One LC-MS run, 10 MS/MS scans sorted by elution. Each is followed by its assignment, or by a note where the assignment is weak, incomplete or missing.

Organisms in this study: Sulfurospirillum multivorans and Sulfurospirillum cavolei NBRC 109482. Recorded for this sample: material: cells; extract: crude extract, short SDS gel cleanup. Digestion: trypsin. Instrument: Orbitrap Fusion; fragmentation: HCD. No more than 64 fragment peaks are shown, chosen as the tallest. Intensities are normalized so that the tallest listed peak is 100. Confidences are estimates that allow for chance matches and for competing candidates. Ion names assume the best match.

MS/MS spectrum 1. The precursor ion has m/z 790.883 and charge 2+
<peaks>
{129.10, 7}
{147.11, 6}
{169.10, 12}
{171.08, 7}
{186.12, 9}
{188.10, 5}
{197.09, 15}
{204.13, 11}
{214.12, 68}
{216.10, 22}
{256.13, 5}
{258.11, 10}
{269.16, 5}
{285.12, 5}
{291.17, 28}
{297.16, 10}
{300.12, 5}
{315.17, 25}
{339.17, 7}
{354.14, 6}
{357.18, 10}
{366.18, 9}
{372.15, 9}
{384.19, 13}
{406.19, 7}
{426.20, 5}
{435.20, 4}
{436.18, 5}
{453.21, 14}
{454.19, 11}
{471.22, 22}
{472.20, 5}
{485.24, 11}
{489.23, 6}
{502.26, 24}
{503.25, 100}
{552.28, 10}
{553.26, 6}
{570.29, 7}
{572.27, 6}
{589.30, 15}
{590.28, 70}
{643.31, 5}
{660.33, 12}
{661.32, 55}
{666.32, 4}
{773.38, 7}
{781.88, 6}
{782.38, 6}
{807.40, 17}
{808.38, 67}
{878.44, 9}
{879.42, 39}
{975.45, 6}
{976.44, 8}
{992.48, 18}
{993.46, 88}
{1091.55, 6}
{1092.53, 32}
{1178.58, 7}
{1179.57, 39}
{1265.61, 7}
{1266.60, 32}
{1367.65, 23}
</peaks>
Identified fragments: y1-18 129.10, y1 147.11, a2 186.12, internal NT-28 188.10, b2-17 197.09, y2 204.13, b2 214.12, internal NT 216.10, internal ASP 256.13, y3 291.17, b3-18 297.16, internal SPN(+0.98) 300.12, b3 315.17, b4-18 384.19, y4 406.19, b5-18 471.22, b5-17 472.20, y5-18 485.24, b5 489.23, y5 503.25, b6-18 570.29, y6-18 572.27, y6 590.28, y7-18 643.31, y7 661.32, b8 773.38, prec-18^2+ 781.88, prec-18^2+ isotope 782.38, y8 808.38, y9 879.42, y10-18 975.45, y10-17 976.44, y10 993.46, y11 1092.53, y12 1179.57, y13 1266.60, y14 1367.65
Rank 1: VNTSSVNAFASPN(+0.98)SGK
Match confidence: 0.99
Share of listed intensity explained: 78%
Cleavages seen: 14 of 15
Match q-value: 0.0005

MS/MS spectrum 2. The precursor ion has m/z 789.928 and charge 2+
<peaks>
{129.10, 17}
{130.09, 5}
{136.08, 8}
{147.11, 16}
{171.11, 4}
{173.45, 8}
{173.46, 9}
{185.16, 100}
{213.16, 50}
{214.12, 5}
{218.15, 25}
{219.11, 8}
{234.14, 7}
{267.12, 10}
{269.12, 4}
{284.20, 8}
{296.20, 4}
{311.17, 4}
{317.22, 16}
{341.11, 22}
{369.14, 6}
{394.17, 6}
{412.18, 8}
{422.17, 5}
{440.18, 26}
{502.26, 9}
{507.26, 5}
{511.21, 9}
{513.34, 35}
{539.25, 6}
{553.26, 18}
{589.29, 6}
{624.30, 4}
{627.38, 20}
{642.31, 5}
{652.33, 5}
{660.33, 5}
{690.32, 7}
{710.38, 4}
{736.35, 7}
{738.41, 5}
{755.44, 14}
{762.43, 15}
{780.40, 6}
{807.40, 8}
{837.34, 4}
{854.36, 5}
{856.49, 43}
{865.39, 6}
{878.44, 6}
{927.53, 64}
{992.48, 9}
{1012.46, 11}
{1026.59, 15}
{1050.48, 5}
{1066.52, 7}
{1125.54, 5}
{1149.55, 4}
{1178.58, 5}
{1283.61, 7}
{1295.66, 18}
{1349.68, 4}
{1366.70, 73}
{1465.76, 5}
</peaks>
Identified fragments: y1-18 129.10, y1-17 130.09, y1 147.11, internal VA 171.11, a2 185.16, b2 213.16, y2 218.15, b3 284.20, internal PVV 296.20, internal NPV 311.17, y3 317.22, internal AN(-17.03)GD 341.11, internal N(-17.03)GDV 369.14, y5 513.34, b6 553.26, y6 627.38, b7 652.33, y7-17 738.41, y7 755.44, y8 856.49, y9 927.53, y10 1026.59, b11 1066.52, y13 1295.66, y14-17 1349.68, y14 1366.70, y15 1465.76
Rank 1: IVAN(-17.03)GDVATQNPVVAK
Match confidence: 0.70

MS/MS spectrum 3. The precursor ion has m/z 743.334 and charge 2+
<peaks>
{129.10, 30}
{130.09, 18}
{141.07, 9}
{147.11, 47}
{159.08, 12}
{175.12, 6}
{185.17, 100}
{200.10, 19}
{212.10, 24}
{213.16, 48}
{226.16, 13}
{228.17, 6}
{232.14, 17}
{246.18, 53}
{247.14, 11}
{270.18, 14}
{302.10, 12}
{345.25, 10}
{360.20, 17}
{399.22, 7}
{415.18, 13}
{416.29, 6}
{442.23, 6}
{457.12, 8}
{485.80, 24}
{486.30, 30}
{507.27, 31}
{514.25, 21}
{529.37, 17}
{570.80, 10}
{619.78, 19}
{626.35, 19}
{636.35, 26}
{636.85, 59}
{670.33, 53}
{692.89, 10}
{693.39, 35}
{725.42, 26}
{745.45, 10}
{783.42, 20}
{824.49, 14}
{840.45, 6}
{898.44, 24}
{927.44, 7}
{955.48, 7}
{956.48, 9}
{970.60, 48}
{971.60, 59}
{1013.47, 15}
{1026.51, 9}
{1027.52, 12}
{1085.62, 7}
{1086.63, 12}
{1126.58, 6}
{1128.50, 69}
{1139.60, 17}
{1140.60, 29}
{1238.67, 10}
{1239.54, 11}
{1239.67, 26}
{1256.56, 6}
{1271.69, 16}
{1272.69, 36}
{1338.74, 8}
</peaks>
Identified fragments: b2-18 141.07, b2 159.08, y1 175.12, b3-18 212.10, y2 232.14, y3 360.20, y4 507.27, y10-18^2+ 619.78, y5 670.33, y6 783.42, y7 898.44, y8 1013.47, y9 1128.50, y10-17 1239.54, y10 1256.56
Rank 1: GTAQN(+0.98)DDIYFQGR
Match confidence: 0.99
Share of listed intensity explained: 24%
Cleavages seen: 11 of 12
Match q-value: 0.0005

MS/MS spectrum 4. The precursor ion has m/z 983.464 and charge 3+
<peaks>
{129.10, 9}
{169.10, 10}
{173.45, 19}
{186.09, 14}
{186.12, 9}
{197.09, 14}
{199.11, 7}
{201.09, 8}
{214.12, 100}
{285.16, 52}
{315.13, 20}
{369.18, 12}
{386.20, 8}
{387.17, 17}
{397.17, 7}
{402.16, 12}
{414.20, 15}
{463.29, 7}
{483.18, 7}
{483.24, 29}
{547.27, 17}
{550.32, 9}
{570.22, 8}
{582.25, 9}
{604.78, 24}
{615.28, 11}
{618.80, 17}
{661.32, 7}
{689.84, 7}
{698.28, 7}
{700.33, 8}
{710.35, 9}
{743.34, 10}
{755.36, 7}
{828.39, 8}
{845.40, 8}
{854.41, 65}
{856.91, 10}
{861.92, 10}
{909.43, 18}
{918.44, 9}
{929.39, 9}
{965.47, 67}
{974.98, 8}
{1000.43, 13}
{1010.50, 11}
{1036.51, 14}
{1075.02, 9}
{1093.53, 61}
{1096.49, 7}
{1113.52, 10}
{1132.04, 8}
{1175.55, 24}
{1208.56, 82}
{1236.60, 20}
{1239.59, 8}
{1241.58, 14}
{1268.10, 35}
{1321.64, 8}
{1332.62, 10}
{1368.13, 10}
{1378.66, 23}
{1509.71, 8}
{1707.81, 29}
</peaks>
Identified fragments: y1-18 129.10, internal AP 169.10, internal NA 186.09, a2 186.12, b2-17 197.09, internal PT 199.11, internal AE 201.09, b2 214.12, b3 285.16, internal NAE 315.13, a4 386.20, internal PTMG 387.17, b4-17 397.17, internal ASNE 402.16, b4 414.20, y4 463.29, y9^2+ 483.24, y11^2+ 547.27, y5 550.32, b7-17 582.25, y12^2+ 604.78, internal PTMGIN(+0.98) 615.28, y13^2+ 661.32, y14^2+ 689.84, y6 710.35, y15^2+ 755.36, y17-18^2+ 845.40, y17^2+ 854.41, y18-18^2+ 909.43, y18^2+ 918.44, b10 929.39, y9 965.47, y19^2+ 974.98, b11 1000.43, y20^2+ 1010.50, y10 1036.51, y21^2+ 1075.02, y11 1093.53, b12-17 1096.49, b12 1113.52, y22^2+ 1132.04, y23^2+ 1175.55, y12 1208.56, y25^2+ 1239.59, b13 1241.58, y26^2+ 1268.10, y13 1321.64, y27^2+ 1332.62, y28^2+ 1368.13, y14 1378.66, y15 1509.71, y17 1707.81
Rank 1: VNAEGGASNEAIQPTMGIN(+0.98)GAPSAC(+57.02)SSTKK
Match confidence: 0.99
Share of listed intensity explained: 88%
Cleavages seen: 21 of 29
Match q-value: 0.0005

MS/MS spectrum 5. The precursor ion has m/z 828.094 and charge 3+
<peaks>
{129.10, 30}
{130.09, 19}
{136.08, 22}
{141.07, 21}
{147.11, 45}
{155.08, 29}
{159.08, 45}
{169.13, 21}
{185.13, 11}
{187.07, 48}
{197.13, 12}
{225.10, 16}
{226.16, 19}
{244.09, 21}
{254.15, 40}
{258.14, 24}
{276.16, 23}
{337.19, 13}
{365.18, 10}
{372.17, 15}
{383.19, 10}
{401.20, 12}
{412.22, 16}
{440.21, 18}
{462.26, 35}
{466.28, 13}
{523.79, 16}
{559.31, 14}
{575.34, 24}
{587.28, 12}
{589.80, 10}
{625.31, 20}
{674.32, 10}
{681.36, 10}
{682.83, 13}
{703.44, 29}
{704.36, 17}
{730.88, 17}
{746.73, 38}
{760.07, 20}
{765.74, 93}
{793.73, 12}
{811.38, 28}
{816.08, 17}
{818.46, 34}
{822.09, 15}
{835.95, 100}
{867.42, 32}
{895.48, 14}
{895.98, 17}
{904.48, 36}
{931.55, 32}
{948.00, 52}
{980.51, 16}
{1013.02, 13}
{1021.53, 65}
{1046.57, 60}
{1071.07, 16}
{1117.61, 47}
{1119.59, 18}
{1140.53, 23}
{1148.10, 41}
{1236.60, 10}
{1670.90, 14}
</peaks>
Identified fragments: y1-18 129.10, y1-17 130.09, y1 147.11, internal GP 155.08, a2 159.08, internal PV-28 169.13, b2 187.07, internal PV 197.13, internal SH 225.10, b3 244.09, internal GPV 254.15, y2-18 258.14, y2 276.16, internal FSH 372.17, internal EGPV 383.19, a5 412.22, b5 440.21, y4 462.26, y8^2+ 466.28, y9^2+ 523.79, y10^2+ 559.31, y5 575.34, b6 587.28, b7 674.32, b13^2+ 682.83, y6 703.44, y13^2+ 730.88, y20^3+ 746.73, y21^3+ 765.74, b8 811.38, y7 818.46, prec-17^3+ 822.09, y15^2+ 835.95, y16-18^2+ 895.48, y16-17^2+ 895.98, y16^2+ 904.48, y8 931.55, y17^2+ 948.00, y18-17^2+ 1013.02, y18^2+ 1021.53, y9 1046.57, y19^2+ 1071.07, y10 1117.61, y20^2+ 1119.59, y21^2+ 1148.10, b12 1236.60, y15 1670.90
Rank 1: GEGPVFSHPITNQADLDKLSVEK isolated at M+1
Match confidence: 0.99
Share of listed intensity explained: 83%
Cleavages seen: 18 of 22
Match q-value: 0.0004

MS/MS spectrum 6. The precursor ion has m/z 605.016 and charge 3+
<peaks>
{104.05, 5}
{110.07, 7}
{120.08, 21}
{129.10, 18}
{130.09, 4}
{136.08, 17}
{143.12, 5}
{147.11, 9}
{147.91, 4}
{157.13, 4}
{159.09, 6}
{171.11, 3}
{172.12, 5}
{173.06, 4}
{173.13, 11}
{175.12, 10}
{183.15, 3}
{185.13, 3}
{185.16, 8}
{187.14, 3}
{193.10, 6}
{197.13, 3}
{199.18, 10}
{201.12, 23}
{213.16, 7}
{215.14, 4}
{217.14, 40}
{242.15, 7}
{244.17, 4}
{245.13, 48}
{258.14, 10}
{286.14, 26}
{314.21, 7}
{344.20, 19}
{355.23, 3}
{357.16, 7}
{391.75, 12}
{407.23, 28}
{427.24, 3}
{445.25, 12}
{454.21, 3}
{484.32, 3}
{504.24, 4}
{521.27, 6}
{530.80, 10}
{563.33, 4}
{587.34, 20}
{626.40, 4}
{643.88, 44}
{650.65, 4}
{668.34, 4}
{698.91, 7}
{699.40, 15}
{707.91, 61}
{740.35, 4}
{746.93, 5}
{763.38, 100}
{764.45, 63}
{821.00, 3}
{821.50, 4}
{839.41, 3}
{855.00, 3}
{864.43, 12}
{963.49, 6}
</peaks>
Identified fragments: immonium Y 136.08, b2 173.06, y1 175.12, a3 258.14, b3 286.14, internal LLQ 355.23, y6^2+ 391.75, y8^2+ 530.80, y9^2+ 587.34, y5 626.40, y10^2+ 643.88, y11-18^2+ 698.91, y11^2+ 707.91, y12^2+ 764.45, y13^2+ 821.00, y13^2+ isotope 821.50
Rank 1: N(+0.98)GLLQLLYDRPIQLR
Match confidence: 0.98
Share of listed intensity explained: 36%
Cleavages seen: 9 of 14
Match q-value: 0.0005

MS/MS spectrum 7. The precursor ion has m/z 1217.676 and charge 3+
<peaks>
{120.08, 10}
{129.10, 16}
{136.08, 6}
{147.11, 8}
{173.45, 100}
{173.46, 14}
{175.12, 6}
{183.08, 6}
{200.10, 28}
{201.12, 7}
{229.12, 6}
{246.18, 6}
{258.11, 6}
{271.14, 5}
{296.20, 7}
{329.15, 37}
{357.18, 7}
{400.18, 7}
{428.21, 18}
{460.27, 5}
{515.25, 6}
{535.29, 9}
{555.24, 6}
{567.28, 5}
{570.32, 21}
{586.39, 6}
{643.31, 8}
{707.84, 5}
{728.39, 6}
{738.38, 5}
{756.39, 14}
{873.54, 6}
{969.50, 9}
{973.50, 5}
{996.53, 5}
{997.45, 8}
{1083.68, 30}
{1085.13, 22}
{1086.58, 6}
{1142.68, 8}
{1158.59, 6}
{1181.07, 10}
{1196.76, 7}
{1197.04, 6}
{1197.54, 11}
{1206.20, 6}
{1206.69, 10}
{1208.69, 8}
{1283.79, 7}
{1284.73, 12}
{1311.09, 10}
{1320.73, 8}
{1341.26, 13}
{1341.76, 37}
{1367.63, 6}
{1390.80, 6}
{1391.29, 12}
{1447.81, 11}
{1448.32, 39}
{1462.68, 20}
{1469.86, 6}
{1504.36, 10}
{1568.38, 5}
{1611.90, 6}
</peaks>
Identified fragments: immonium F 120.08, y1-18 129.10, y1 147.11, b2-17 183.08, b2 200.10, y2 246.18, internal VNG 271.14, internal PVV 296.20, b3 329.15, internal QEV 357.18, internal NGVE 400.18, b4 428.21, b5 515.25, y5 586.39, b6 643.31, a7 728.39, b7-18 738.38, b7 756.39, y8 873.54, b9 969.50, y10 1083.68, y20^2+ 1085.13, y11 1196.76, y22^2+ 1206.20, y22^2+ isotope 1206.69, y12 1283.79, y25^2+ 1341.26, y25^2+ isotope 1341.76, y26^2+ 1390.80, y26^2+ isotope 1391.29, y27^2+ 1447.81, y27^2+ isotope 1448.32, y14 1469.86, y28^2+ 1504.36, y29^2+ 1568.38, y30^2+ 1611.90
Rank 1: AQEVSQINVNGVEIPVVFEKDASLPITSVQLVVK isolated at M+1
Match confidence: 0.99
Share of listed intensity explained: 58%
Cleavages seen: 18 of 33
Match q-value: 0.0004

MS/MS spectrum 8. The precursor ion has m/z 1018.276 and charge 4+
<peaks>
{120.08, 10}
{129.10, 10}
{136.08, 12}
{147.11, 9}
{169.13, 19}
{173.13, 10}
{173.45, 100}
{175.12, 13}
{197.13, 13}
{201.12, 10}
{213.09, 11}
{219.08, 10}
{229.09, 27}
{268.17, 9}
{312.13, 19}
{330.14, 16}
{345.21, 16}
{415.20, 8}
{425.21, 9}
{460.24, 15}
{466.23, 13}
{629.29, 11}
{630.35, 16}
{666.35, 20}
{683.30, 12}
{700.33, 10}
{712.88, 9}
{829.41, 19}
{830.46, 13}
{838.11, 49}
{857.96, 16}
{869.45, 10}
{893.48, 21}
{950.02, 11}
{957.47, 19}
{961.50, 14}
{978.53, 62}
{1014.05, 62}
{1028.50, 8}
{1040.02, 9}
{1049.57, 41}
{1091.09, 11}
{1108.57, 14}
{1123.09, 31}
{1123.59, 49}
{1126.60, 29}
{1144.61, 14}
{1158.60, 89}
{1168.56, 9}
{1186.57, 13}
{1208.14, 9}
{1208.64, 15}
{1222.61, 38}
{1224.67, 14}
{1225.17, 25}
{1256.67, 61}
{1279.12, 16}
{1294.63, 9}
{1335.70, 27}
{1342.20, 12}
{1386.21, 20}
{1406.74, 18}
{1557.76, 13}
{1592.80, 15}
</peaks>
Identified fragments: immonium F 120.08, immonium Y 136.08, internal PV-28 169.13, a2 173.13, y1 175.12, internal PV 197.13, b2 201.12, internal PD 213.09, internal AM(+15.99) 219.08, internal PVA 268.17, internal PVAM(+15.99) 415.20, internal PDGPV 466.23, internal PDGPVY 629.29, b7 666.35, b8 829.41, y23^3+ 838.11, y14^2+ 857.96, y7 869.45, y15^2+ 893.48, y16^2+ 950.02, b9 957.47, y17^2+ 978.53, y18^2+ 1014.05, b10 1028.50, y19^2+ 1049.57, y20-64^2+ 1091.09, y20^2+ 1123.09, y20^2+ isotope 1123.59, y9-18 1126.60, y9 1144.61, y21^2+ 1158.60, b12-18 1168.56, b12 1186.57, y22^2+ 1208.14, y22^2+ isotope 1208.64, y23-64^2+ 1224.67, y23-64^2+ isotope 1225.17, y23^2+ 1256.67, y25^2+ 1342.20, b16 1557.76
Rank 1: LSPDGPVYQAGTLSGNPVAM(+15.99)AAGLASLEQIFKDETLHVR isolated at M+1
Match confidence: 0.98
Share of listed intensity explained: 66%
Cleavages seen: 20 of 38
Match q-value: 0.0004

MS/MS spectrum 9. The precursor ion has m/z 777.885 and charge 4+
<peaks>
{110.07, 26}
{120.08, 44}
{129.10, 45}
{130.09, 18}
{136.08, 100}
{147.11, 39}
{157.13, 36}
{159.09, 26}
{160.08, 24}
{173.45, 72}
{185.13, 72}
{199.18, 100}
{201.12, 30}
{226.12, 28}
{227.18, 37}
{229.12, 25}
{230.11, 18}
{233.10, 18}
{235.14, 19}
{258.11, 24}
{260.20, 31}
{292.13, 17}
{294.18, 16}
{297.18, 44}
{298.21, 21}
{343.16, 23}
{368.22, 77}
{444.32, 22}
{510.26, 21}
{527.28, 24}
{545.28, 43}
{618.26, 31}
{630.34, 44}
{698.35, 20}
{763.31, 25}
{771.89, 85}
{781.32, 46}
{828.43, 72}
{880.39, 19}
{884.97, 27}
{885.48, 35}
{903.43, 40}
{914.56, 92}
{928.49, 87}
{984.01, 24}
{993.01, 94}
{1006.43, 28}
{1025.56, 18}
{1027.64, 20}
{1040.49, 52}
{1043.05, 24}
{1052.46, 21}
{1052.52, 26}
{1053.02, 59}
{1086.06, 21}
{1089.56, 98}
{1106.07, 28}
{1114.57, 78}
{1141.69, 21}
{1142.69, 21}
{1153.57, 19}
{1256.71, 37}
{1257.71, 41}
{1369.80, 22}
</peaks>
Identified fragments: immonium H 110.07, immonium F 120.08, y1-18 129.10, y1-17 130.09, immonium Y 136.08, y1 147.11, internal LL-28 199.18, internal SL 201.12, internal LL 227.18, internal VE 229.12, internal TQ 230.11, b2 233.10, internal QE 258.11, internal GAY 292.13, y2 294.18, b6 618.26, y5 630.34, y12^2+ 698.35, b7-18 763.31, y13^2+ 771.89, b7 781.32, y14^2+ 828.43, b8 880.39, y15^2+ 884.97, y15^2+ isotope 885.48, y8 903.43, y16^2+ 928.49, y17-18^2+ 984.01, y17^2+ 993.01, b10-18 1006.43, y9 1040.49, y19^2+ 1086.06, y20-17^2+ 1106.07, y20^2+ 1114.57, y10 1153.57
Rank 1: MTQEGAYVGSVESLLFELLHSADHAQFK isolated at M+1
Match confidence: 0.99
Share of listed intensity explained: 57%
Cleavages seen: 17 of 27
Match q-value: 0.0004

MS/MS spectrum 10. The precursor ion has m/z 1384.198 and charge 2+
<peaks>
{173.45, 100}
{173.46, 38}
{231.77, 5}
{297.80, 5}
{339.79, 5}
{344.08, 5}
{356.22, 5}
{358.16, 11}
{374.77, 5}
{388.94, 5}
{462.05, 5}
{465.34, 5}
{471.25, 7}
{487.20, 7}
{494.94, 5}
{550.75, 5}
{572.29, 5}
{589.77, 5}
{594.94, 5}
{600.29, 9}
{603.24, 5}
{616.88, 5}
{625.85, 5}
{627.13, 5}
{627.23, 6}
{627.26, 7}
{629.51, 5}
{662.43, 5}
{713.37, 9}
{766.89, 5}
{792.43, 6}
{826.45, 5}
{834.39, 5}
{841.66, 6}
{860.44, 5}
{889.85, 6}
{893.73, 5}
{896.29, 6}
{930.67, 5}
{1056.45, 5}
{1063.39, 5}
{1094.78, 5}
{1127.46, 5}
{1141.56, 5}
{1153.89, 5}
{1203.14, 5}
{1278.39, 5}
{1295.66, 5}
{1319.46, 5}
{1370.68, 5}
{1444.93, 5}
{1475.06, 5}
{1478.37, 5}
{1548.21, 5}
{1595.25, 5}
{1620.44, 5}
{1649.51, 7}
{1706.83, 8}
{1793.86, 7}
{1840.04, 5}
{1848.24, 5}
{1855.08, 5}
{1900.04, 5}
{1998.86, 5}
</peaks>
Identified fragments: b3 356.22, b4 471.25, a5 572.29, b5 600.29, b6 713.37, b7 826.45, y15 1706.83, y16 1793.86
Rank 1: IEIDEILFSPIDEFENAVEVYGPK isolated at M+1
Match confidence: 0.80